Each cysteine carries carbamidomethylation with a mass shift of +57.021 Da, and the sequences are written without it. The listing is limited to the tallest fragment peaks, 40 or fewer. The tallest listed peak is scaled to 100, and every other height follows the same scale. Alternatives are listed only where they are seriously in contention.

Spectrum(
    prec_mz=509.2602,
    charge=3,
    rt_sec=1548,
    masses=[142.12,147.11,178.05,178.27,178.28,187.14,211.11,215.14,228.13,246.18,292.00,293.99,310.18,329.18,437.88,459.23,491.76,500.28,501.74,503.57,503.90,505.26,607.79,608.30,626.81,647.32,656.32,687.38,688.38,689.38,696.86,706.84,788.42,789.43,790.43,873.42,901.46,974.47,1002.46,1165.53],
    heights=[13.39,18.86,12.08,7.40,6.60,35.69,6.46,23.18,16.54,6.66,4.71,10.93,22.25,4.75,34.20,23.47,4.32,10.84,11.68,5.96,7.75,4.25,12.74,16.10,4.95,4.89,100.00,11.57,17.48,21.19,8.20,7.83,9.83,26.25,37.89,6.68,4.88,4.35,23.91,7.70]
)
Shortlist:
1. ITPGARGAFSEEYK | fairly confident, 90%
Molecular formula: C68H104N18O22
Precursor error: +1.0 ppm
Explained intensity: 46%
Cleavages seen: 5 of 13
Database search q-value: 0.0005
Protein match: 2',3'-cyclic-nucleotide 3'-phosphodiesterase (CNP, P09543)
Precursor neutral mass: 1524.759 Da
Fragment ions: 147.11 is y1; 187.14 is a2; 211.11 is y3-H2O 2+; 215.14 is b2; 310.18 is y2; 437.88 is y12 3+; 607.79 is y11 2+; 608.30 is y11 2+ iso1; 647.32 is y12-H2O 2+; 656.32 is y12 2+; 706.84 is y13 2+

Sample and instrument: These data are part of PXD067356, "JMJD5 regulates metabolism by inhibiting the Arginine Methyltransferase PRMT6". Species in the dataset: Homo sapiens and Mus musculus. Experimental condition: genotype: JMJD5 wild type. Proteins were digested with trypsin. Spectra from Orbitrap Fusion Lumos, fragmentation method HCD.